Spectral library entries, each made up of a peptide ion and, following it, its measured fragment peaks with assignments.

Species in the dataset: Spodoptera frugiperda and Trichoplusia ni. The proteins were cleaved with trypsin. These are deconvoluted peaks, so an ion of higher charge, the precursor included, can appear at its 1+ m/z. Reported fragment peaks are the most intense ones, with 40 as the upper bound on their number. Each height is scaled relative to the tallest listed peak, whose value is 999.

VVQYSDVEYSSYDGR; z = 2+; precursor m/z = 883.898
  110.072 / 270
  129.066 / 283
  129.102 / 216
  136.076 / 297 "imm(Y)"
  156.077 / 605
  169.134 / 137
  171.149 / 518 "a2+"
  175.119 / 171 "y1+"
  196.145 / 355
  197.129 / 575
  199.144 / 303 "b2+"
  214.155 / 999
  224.139 / 149
  227.114 / 153
  228.135 / 154 "internal VQ"
  232.141 / 770 "y2+"
  242.150 / 193
  249.160 / 144
  264.135 / 179
  327.203 / 365 "b3+"
  374.147 / 150
  477.166 / 140
  489.177 / 166
  496.219 / 147
  560.212 / 203
  579.252 / 145 "y5-H2O+"
  643.250 / 273
  684.296 / 246 "y6+"
  692.337 / 135
  707.247 / 160
  756.334 / 219
  820.330 / 143
  847.356 / 382 "y7+"
  919.395 / 155
  976.401 / 417 "y8+"
  1075.469 / 319 "y9+"
  1145.505 / 269
  1190.496 / 246 "y10+"
  1277.530 / 532 "y11+"
  1440.591 / 421 "y12+"
How sure: high, 99%